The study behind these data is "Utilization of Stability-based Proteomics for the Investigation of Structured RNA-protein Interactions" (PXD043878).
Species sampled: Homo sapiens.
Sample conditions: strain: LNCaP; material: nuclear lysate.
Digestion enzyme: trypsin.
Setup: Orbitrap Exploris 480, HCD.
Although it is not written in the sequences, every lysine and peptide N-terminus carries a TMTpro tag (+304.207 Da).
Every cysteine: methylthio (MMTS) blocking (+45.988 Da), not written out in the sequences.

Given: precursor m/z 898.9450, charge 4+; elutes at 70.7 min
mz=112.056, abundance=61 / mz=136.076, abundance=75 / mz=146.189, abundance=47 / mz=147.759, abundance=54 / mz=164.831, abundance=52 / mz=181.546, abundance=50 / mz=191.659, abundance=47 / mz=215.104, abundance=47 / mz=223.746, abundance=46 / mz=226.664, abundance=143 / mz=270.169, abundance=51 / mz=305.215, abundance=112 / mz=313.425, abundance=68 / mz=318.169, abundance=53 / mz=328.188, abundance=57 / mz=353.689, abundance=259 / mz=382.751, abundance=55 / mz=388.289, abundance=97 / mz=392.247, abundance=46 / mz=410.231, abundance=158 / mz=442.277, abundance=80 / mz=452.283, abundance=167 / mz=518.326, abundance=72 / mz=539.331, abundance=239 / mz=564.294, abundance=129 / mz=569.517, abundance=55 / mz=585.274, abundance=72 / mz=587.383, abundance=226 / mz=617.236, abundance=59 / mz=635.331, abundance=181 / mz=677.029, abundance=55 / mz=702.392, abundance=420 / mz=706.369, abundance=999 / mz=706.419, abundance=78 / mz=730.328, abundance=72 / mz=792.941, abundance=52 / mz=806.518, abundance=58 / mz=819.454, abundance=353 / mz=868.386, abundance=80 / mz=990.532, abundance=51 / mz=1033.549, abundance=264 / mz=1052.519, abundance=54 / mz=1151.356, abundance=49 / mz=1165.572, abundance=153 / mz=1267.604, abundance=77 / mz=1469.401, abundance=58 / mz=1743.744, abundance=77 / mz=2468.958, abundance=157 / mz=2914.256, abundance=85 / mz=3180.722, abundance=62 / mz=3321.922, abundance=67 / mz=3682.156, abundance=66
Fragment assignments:
| m/z | ion |
|---|---|
| 442.28 | y4 |
| 539.33 | y5 +P |
| 270.17 | y5^2+ |
| 702.39 | y6 +Y |
| 1267.60 | y11 |
| 1743.74 | y15 |
| 1165.57 | y18^2+ +PGK |
| 392.25 | b1 +S |
| 564.29 | b3 +GD |
| 635.33 | b4 +A |
| 706.37 | b5 +A |
| 819.45 | b6 +I |
| 1033.55 | b8 +VD |
| 215.10 | internal-VD |
| 328.19 | internal-IVD |
| 587.38 | internal-PGK |
| 136.08 | imm. Y |
| 305.22 | whole tag |
Possible peptides: {"SGDAAIVDMVPGKPMCVESFSDYPPLGR": "probable, 90%"}
Error: -6.2 ppm | Bonds covered: 12 of 27 | Measured neutral mass: 3591.751 Da